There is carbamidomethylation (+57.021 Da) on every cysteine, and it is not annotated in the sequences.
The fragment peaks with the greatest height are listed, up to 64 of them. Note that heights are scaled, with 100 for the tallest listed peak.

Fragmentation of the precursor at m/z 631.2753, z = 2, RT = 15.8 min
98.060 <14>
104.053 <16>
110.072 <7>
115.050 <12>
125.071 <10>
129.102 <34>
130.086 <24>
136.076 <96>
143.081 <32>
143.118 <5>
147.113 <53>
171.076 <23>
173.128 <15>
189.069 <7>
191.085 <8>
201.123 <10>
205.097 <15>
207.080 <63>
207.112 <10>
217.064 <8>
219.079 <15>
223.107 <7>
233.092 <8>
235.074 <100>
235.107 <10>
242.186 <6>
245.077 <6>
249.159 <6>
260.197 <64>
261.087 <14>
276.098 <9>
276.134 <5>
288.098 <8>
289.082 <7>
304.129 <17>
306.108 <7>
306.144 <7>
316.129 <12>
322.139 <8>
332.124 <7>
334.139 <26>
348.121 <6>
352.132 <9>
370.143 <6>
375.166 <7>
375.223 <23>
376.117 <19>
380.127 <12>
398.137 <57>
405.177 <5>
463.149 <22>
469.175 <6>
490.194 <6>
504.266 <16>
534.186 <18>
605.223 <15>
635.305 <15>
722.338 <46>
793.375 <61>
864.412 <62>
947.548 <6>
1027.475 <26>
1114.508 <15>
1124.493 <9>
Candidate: M[+15.9949]SYAASMEDIK (firm)
Modifications: oxidation on M1
Elemental formula: C52H84N12O20S2
Calculated mass: 1260.5366 Da
Cleavages seen: 10 of 10
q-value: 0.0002
Measured neutral mass: 1260.536 Da
Order not fixed by the main ion series: none
Marked peaks:
| m/z | ion |
|---|---|
| 104.05 | immonium M |
| 129.10 | y1-H2O |
| 130.09 | y1-NH3 |
| 136.08 | immonium Y |
| 143.08 | int. AA |
| 147.11 | y1 |
| 171.08 | b2-CH4SO |
| 191.09 | int. SM-CO |
| 207.08 | a2 |
| 207.11 | int. YA-CO |
| 217.06 | b2-H2O |
| 219.08 | int. SM |
| 235.07 | b2 |
| 235.11 | int. YA |
| 242.19 | y2-H2O |
| 245.08 | int. ED |
| 260.20 | y2 |
| 304.13 | int. SYA-H2O |
| 306.14 | int. YAA |
| 322.14 | int. SYA |
| 334.14 | b3-CH4SO |
| 348.12 | int. SME |
| 370.14 | a3 |
| 375.22 | y3 |
| 376.12 | int. MED |
| 380.13 | b3-H2O |
| 398.14 | b3 |
| 405.18 | b4-CH4SO |
| 463.15 | int. SMED |
| 469.18 | b4 |
| 504.27 | y4 |
| 635.31 | y5 |
| 722.34 | y6 |
| 793.38 | y7 |
| 864.41 | y8 |
| 1027.48 | y9 |
| 1114.51 | y10 |

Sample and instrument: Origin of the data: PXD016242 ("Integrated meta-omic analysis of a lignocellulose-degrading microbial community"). The digest was prepared with trypsin. Which instrument and fragmentation? Q Exactive and HCD.